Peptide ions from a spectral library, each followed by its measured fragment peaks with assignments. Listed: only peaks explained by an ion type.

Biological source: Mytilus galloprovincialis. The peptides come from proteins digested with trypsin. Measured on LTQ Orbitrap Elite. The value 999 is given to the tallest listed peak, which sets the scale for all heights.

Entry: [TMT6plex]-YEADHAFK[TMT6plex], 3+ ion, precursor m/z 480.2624
708.338; 999 = b4+
110.071; 802 = imm. H
523.342; 379 = y2+
594.379; 301 = y3+
230.169; 264 = cleaved tag
376.275; 191 = y1+
522.275; 150 = b2+
593.311; 82 = b3+
393.232; 68 = b1+
494.281; 43 = a2+
209.103; 32 = internal HA
136.075; 27 = imm. Y
565.316; 27 = a3+
181.108; 26 = internal HA-CO
120.080; 25 = imm. F
365.239; 23 = a1+
845.398; 22 = b5+
253.092; 19 = internal DH
731.440; 18 = y4+
690.332; 15 = b4-H2O+
916.432; 13 = b6+
414.197; 12 = b5-H2O++
225.098; 10 = internal DH-CO
Match probability: 99%

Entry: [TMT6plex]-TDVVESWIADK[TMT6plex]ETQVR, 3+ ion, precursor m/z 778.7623
446.245; 999 = b2+
860.455; 993 = b6+
773.422; 910 = b5+
230.170; 857 = cleaved tag
644.381; 743 = b4+
545.313; 732 = b3+
1175.654; 667 = y8+
159.091; 608 = imm. W
989.594; 557 = y6+
1690.892; 516 = y12+
1288.740; 437 = y9+
1046.529; 410 = b7+
175.118; 392 = y1+
1158.633; 358 = y8-NH3+
832.463; 327 = a6+
1561.846; 326 = y11+
503.293; 326 = y4+
1018.540; 314 = a7+
1159.618; 277 = b8+
842.445; 272 = b6-H2O+
1345.673; 244 = b10+
1104.613; 185 = y7+
1028.516; 167 = b7-H2O+
331.217; 159 = b1+
1474.805; 154 = y10+
1475.818; 154 = y10+ 13C
517.317; 149 = a3+
632.338; 145 = y5+
1673.851; 128 = y12-NH3+
1544.809; 113 = y11-NH3+
303.224; 104 = a1+
Match probability: 99%